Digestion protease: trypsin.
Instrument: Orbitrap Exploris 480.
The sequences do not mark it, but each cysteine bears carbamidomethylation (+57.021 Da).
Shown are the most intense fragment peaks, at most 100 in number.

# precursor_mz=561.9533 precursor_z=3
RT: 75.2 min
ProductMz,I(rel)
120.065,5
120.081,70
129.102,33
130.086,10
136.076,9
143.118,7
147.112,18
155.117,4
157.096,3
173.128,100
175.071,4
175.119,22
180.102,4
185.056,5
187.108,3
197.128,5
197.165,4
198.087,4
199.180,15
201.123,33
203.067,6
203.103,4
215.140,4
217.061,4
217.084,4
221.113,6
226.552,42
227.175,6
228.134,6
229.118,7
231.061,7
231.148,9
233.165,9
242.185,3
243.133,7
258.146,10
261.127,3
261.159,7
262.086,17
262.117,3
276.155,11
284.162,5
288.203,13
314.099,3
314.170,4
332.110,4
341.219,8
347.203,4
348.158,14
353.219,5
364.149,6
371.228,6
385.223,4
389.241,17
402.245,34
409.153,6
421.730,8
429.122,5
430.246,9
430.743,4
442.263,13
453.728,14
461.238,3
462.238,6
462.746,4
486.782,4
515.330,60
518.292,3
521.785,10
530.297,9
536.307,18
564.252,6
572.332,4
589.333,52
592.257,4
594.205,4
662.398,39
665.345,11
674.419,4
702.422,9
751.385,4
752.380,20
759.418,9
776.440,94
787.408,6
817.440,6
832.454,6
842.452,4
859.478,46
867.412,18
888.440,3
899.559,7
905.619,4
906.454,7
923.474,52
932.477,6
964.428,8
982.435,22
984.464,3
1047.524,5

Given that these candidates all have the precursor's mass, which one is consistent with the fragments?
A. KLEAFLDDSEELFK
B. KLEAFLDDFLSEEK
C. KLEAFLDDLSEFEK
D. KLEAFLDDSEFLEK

KLEAFLDDSEFLEK, candidate D.

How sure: 99%
Fragment annotation:
ion	m/z
immonium F	120.081
b5	589.333
y1-H2O	129.102
y8	982.435
y6	752.380
y4	536.307
y1	147.112
y7	867.412
y3	389.241
b4	442.263
y2	276.155
y5	665.345
y2-H2O	258.146
y1-NH3	130.086
b6	702.422
y8-H2O	964.428
internal SEF	364.149
b7	817.440
b8	932.477
b3	371.228
b3-H2O	353.219
a6	674.419
internal LEA	314.170
internal DSE	332.110
y4-H2O	518.292
internal DSE-H2O	314.099
b2	242.185
internal LEAF	461.238
Further peaks fit a co-eluting peptide: SLM(+15.99)NFLNLR (2+), giving y1 175.119, b2 201.123, y2 288.203, b3 348.158, y3 402.245, y4 515.330, y5 662.398, y6 776.440, y7 923.474